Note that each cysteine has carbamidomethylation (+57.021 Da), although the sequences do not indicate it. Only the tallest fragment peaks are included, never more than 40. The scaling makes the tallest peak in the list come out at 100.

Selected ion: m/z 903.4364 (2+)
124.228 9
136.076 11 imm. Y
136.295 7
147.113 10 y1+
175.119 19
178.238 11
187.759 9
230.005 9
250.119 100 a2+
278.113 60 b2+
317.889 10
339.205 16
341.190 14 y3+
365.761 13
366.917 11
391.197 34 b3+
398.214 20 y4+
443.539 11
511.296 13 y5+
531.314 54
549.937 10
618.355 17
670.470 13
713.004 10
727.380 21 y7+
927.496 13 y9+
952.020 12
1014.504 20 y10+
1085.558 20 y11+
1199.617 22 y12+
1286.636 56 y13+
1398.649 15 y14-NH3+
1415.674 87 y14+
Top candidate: NYIESNASSISEIGHGK
Conf.: firm
Molecular formula: C76H120N22O29
Calculated mass: 1804.8592 Da
Precursor mass error: -0.5 ppm
Explained intensity: 68%
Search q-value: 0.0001
Protein match: Putative inorganic phosphate cotransporter (LOC113498630, A0A7E5W1X6)
Position in protein: 225-241
Species: Trichoplusia ni
Order not fixed by the main ion series: N1-Y2, S9-I10, S11-E12, H15-G16

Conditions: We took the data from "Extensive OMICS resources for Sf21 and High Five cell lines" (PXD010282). Species listed for the study: Spodoptera frugiperda and Trichoplusia ni. Sample conditions: strain: High Five; material: cells; extract: tryptic peptides, high pH reversed-phase prefractionated; method: MaxQuant Andromeda peak list, HCD FTMS. Enzymatic digestion was performed using trypsin. Fragment m/z values are singly charged equivalents where a charge could be assigned, and as recorded otherwise.